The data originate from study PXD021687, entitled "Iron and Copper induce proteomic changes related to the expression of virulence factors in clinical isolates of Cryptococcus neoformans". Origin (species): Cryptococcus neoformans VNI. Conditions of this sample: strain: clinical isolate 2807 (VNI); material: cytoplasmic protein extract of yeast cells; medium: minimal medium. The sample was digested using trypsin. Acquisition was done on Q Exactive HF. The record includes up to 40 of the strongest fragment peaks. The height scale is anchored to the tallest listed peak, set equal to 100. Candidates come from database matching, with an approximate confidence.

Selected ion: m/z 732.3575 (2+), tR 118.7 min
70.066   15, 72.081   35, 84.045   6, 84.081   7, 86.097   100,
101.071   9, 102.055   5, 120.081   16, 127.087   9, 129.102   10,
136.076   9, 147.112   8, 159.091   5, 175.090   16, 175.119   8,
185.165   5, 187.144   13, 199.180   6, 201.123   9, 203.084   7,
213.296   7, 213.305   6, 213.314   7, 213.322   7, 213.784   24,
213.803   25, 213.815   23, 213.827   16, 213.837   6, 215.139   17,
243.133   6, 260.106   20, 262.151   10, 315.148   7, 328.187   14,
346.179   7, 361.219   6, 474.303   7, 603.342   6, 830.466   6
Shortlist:
1. AMGMGWVQELVSR 99%
Modifications: none; Mass error: -3.9 ppm; Explained intensity: 51%; Protein: Phytase (CNAG_06967, J9VRC7); Protein positions: 422-434; Organism: Cryptococcus neoformans; Measured neutral mass: 1462.700 Da; Order taken from the database: A1-M2, M4-W6, V7-Q8
Annotation: 175.119: y1, 262.151: y2, 361.219: y3, 474.303: y4, 603.342: y5, 830.466: y7, 203.084: b2, 260.106: b3, 175.090: a2, 215.139: EL-CO internal, 243.133: EL internal, 72.081: Imm-V, 84.045: Imm-E-H2O, 86.097: Imm-L/I, 101.071: Imm-Q, 102.055: Imm-E, 159.091: Imm-W